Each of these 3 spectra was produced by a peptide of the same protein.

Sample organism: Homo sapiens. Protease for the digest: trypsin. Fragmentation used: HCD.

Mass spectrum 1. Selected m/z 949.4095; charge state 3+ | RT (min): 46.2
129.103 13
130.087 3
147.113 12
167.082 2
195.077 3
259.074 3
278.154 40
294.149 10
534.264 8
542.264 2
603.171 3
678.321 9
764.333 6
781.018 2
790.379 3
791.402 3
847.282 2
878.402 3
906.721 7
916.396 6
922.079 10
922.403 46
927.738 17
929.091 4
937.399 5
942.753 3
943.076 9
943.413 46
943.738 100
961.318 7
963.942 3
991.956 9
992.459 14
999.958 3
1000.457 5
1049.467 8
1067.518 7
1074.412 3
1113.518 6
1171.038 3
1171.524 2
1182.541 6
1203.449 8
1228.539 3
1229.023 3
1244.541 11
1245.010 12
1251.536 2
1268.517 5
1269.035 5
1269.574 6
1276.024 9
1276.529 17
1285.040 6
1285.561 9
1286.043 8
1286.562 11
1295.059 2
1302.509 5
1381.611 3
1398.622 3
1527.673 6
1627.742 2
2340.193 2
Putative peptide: QM[+15.9949]DDDKDGGIEVEESDEFIREDMK
Estimated confidence: secure, 99%
Fragment matches:
147.113 → y(1)+
278.154 → y(2)+
678.321 → y(5)+
791.402 → y(6)+
1067.518 → y(8)+
534.264 → y(8)++
1182.541 → y(9)+
1269.574 → y(10)+
1398.622 → y(11)+
1527.673 → y(12)+
764.333 → y(12)++
878.402 → y(14)++
991.956 → y(17)++
1049.467 → y(18)++
1113.518 → y(19)++
1171.038 → y(20)++
1228.539 → y(21)++
1286.043 → y(22)++
906.721 → y(23)+++
1285.040 → b(22)++
129.103 → y(1)-H2O+
130.087 → y(1)-NH3+
1381.611 → y(11)-NH3+
259.074 → b(2)-NH3+
603.171 → b(5)-H2O+
847.282 → b(7)-NH3+
961.318 → b(9)-NH3+
1074.412 → b(10)-NH3+
1203.449 → b(11)-NH3+
1302.509 → b(12)-NH3+
1276.024 → b(22)-H2O++
1276.529 → b(22)-NH3++
943.413 → precursor-H2O+++
943.738 → precursor-NH3+++
992.459 → y(17)++ isotope

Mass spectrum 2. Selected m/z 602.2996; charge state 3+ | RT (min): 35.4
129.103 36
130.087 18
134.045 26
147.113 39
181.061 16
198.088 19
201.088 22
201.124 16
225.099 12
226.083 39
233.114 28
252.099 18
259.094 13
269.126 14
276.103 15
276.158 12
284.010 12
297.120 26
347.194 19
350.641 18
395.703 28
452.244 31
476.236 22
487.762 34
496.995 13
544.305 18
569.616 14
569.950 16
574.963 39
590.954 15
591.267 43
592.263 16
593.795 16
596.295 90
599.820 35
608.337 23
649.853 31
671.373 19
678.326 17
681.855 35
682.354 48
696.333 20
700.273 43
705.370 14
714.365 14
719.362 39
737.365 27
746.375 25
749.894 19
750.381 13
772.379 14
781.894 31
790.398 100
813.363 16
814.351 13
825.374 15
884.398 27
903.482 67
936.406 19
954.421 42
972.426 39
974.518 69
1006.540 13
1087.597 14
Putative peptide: QNAEM[+15.9949]QLAIAKDEAEK
Estimated confidence: secure, 99%
Fragment matches:
147.113 → y(1)+
276.158 → y(2)+
347.194 → y(3)+
476.236 → y(4)+
591.267 → y(5)+
719.362 → y(6)+
790.398 → y(7)+
395.703 → y(7)++
903.482 → y(8)+
452.244 → y(8)++
974.518 → y(9)+
487.762 → y(9)++
1087.597 → y(10)+
544.305 → y(10)++
608.337 → y(11)++
681.855 → y(12)++
746.375 → y(13)++
781.894 → y(14)++
129.103 → y(1)-H2O+
130.087 → y(1)-NH3+
772.379 → y(7)-H2O+
599.820 → y(11)-NH3++
649.853 → y(12)-CH4SO++
737.365 → y(13)-H2O++
749.894 → y(14)-CH4SO++
225.099 → b(2)-H2O+
226.083 → b(2)-NH3+
297.120 → b(3)-NH3+
700.273 → b(6)-H2O+
813.363 → b(7)-H2O+
814.351 → b(7)-NH3+
884.398 → b(8)-H2O+
596.295 → precursor-H2O+++
201.088 → internal AE
276.103 → internal M[+15.9949]Q
682.354 → y(12)++ isotope

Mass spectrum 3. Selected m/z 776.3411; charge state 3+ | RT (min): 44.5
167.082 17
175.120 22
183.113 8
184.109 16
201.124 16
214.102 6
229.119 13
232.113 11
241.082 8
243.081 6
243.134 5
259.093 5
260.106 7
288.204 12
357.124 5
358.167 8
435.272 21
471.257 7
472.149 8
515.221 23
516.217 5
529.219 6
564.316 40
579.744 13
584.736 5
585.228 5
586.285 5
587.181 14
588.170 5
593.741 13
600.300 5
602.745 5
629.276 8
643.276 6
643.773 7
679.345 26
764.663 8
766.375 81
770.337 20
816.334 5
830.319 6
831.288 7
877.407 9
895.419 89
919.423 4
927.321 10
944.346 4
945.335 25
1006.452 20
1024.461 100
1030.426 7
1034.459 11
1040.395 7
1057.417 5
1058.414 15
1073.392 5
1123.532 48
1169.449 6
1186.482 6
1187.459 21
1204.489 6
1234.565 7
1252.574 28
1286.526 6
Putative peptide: QMDDDKDGGIEVEESDEFIR
Estimated confidence: secure, 99%
Fragment matches:
175.120 → y(1)+
288.204 → y(2)+
435.272 → y(3)+
564.316 → y(4)+
679.345 → y(5)+
766.375 → y(6)+
895.419 → y(7)+
1024.461 → y(8)+
1123.532 → y(9)+
1252.574 → y(10)+
919.423 → y(16)++
1034.459 → y(18)++
260.106 → b(2)+
1204.489 → b(11)+
602.745 → b(11)++
877.407 → y(7)-H2O+
1006.452 → y(8)-H2O+
1234.565 → y(10)-H2O+
243.081 → b(2)-NH3+
357.124 → b(3)-H2O+
472.149 → b(4)-H2O+
587.181 → b(5)-H2O+
831.288 → b(7)-NH3+
944.346 → b(9)-H2O+
945.335 → b(9)-NH3+
1058.414 → b(10)-NH3+
529.219 → b(10)-H2O++
1186.482 → b(11)-H2O+
1187.459 → b(11)-NH3+
593.741 → b(11)-H2O++
1286.526 → b(12)-NH3+
643.276 → b(12)-H2O++
643.773 → b(12)-NH3++
232.113 → a(2)+
770.337 → precursor-H2O+++
201.124 → internal EV-CO
229.119 → internal EV
241.082 → internal EE-H2O
243.134 → internal IE
259.093 → internal EE

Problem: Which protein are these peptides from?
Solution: Stromal interaction molecule 2 (STIM2, Q9P246).

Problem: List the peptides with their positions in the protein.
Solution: QMDDDKDGGIEVEESDEFIR (78-97), QMDDDKDGGIEVEESDEFIREDMK (78-101), QNAEMQLAIAKDEAEK (371-386).

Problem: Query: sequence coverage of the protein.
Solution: Out of 746 residues, 40; that is 5%.